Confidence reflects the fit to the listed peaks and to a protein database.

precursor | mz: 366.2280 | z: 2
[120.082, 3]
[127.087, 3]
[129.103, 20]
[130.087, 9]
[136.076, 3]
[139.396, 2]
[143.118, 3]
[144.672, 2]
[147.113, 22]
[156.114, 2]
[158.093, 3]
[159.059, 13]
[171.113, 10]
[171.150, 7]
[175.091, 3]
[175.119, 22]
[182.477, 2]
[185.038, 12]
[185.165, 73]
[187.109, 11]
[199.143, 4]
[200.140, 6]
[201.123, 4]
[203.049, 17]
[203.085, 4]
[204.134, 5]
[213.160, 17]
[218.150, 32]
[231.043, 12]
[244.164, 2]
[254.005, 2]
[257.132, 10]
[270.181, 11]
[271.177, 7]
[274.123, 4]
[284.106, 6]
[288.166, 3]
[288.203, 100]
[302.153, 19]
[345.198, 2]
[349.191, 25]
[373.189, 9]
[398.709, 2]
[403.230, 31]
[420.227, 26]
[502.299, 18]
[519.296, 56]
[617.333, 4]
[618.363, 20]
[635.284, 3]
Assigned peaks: 147.113 (y1 +K); 218.150 (y2 +A); 349.191 (y3 +M); 420.227 (y4 +A); 519.296 (y5 +V); 618.363 (y6 +V); 213.160 (b2 +IV); 129.103 (y1-H2O); 130.087 (y1-NH3); 200.140 (y2-H2O); 201.123 (y2-NH3); 185.165 (a2); 143.118 (int. VA-CO); 171.113 (int. VA); 171.150 (int. VV-CO); 175.091 (int. AM-CO); 199.143 (int. VV); 203.085 (int. AM); 270.181 (int. VVA); 274.123 (int. AMA); 302.153 (int. VAM); 373.189 (int. VAMA)
Call: IVVAMAK
Assignment confidence: 99%
Theoretical neutral mass: 730.4411 Da; Error: +0.4 ppm; Protein match: Enoyl-CoA hydratase, mitochondrial (ECHS1, P30084); Protein positions: 235-241; Observed mass: 730.441 Da; Order taken from the database: none

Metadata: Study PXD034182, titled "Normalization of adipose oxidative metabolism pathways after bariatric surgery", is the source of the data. The sample derives from Homo sapiens. Experimental condition: material: subcutaneous abdominal adipose tissue; clinical group: morbid obesity; time: baseline (at surgery). Proteins were cut into peptides with trypsin. The peptide ions were fragmented by HCD; the mass spectrometer was Q Exactive HF.